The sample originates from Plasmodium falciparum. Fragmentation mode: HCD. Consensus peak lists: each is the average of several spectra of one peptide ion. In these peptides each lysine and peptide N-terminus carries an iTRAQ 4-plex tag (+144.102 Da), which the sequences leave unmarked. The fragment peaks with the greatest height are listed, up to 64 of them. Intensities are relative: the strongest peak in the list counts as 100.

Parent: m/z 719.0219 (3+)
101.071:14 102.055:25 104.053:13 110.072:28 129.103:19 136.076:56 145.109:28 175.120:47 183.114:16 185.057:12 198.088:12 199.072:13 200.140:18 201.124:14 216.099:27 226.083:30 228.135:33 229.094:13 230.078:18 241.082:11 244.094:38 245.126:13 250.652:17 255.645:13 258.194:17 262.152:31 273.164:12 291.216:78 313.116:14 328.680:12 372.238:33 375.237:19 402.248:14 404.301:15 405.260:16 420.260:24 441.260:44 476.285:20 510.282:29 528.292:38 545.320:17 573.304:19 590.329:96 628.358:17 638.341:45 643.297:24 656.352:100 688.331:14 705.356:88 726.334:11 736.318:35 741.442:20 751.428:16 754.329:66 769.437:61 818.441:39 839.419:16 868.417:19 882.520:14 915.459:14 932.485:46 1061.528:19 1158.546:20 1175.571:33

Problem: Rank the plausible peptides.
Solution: LNS[Phospho]SQLLNENLDNTLSR
Estimated confidence: 98%

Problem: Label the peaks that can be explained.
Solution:
imm Q 101.071
imm E 102.055
whole tag 145.109
y1 175.120
internal-LS-H2O 183.114
internal-SQ-H2O 198.088
internal-LN-CO 200.140
internal-LS 201.124
internal-SQ 216.099
internal-NE-H2O 226.083
internal-LN 228.135
internal-DN 230.078
internal-NE 244.094
y2-NH3 245.126
b1 258.194
y2 262.152
b2 372.238
y3 375.237
b3-H3PO4 441.260
y4 476.285
b4-H3PO4 528.292
y5-NH3 573.304
y5 590.329
b5-H3PO4 656.352
y6-NH3 688.331
y6 705.356
a5 726.334
b5-H2O 736.318
b5 754.329
b6-H3PO4 769.437
y7 818.441
b7-H3PO4 882.520
y8-NH3 915.459
y8 932.485
y9 1061.528
y10-NH3 1158.546
y10 1175.571